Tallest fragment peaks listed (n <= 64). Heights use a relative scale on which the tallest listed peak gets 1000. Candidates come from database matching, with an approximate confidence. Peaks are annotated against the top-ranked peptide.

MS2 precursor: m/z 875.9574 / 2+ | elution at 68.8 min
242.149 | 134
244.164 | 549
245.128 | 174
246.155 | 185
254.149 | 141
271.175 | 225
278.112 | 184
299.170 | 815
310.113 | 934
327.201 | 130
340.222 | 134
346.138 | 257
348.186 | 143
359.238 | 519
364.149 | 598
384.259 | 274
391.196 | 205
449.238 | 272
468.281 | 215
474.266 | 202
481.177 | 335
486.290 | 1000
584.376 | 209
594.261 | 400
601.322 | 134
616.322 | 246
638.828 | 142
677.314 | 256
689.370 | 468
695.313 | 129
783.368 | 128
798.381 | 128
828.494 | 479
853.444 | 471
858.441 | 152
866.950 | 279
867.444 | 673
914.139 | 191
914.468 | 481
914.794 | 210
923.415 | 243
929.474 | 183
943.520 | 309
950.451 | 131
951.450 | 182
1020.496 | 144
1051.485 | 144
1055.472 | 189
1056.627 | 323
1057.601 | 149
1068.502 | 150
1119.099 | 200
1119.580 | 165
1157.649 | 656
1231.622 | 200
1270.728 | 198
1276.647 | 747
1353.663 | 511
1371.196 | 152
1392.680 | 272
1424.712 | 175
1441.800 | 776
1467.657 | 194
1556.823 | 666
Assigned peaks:
m/z 246.155: y2 +AR
m/z 359.238: y3 +I
m/z 474.266: y4 +D
m/z 828.494: y7 +QII
m/z 943.520: y8 +D
m/z 1157.649: y10 +TL
m/z 1270.728: y11 +L
m/z 1441.800: y13 +GN
m/z 1556.823: y14 +D
m/z 310.113: b2 +H[Carbamidomethyl]D
m/z 481.177: b4 +GN
m/z 594.261: b5 +L
m/z 695.313: b6 +T
m/z 923.415: b8 +LD
m/z 1051.485: b9 +Q
m/z 1392.680: b12 +IID
m/z 866.950: prec-H2O++
m/z 867.444: prec-NH3++
Candidate: H[Carbamidomethyl]DGNLTLDQIIDIAR (likely); [Carbamidomethyl]-HDGNLTLDQIIDIAR (unlikely)
The doubt is over which residue is modified.
Source protein: 60S ribosomal protein L12 (PTTT1_LOCUS18237, A0A8J9TB18)
Organism: Phaeodactylum tricornutum
Measured neutral mass: 1749.900 Da

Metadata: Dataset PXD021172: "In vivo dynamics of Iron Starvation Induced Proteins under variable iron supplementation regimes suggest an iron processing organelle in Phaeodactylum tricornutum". The sample originates from Phaeodactylum tricornutum. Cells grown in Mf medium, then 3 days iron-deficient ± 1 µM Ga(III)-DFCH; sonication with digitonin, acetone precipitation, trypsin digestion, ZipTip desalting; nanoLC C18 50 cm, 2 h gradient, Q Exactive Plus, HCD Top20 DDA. The peptides result from digestion with trypsin. MS used: Q Exactive Plus.